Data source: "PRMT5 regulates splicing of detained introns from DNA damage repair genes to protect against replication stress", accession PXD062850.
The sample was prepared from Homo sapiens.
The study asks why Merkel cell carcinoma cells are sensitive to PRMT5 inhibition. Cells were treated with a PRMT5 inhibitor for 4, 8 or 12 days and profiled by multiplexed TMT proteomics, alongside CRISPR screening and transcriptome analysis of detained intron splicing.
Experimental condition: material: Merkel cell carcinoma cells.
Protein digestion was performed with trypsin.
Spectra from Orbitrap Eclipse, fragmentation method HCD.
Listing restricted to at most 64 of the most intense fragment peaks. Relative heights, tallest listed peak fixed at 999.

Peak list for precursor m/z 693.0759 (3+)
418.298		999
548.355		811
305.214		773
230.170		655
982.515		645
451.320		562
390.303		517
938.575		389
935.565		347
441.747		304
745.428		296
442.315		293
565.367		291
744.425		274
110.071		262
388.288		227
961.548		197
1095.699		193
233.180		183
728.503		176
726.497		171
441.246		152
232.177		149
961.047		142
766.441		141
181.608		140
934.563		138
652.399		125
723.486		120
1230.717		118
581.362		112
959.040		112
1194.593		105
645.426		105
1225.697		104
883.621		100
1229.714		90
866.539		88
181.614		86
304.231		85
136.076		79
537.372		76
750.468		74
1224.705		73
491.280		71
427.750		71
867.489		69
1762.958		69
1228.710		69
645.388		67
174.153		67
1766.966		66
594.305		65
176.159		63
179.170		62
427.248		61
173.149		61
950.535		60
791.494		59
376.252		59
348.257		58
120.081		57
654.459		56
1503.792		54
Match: (+304.21)-IFSNTDPDK(+304.21)K(+304.21)
Confidence in the match: very strong
Modified residues: a TMTpro tag on the N-terminus, a TMTpro tag on K9 and a TMTpro tag on K10; Molecular formula: C75[13C]21H156N16[15N]6O27; Precursor error: +1.0 ppm; Matched intensity: 47%; Protein: Endoribonuclease LACTB2 (LACTB2, Q53H82); Measured neutral mass: 2076.206 Da; Order not shown by the fragments: P7-D8
Peak assignments:
- imm F, 120.081
- intact tag, 305.214
- a1, 390.303
- b1, 418.298
- y2²⁺, 442.315
- y1, 451.320
- a2, 537.372
- y4²⁺, 548.355
- b2, 565.367
- int(PDK(+304.21)), 645.388
- b3, 652.399
- b4, 766.441
- b5, 867.489
- y2, 883.621
- b6, 982.515
- y4, 1095.699
- b8, 1194.593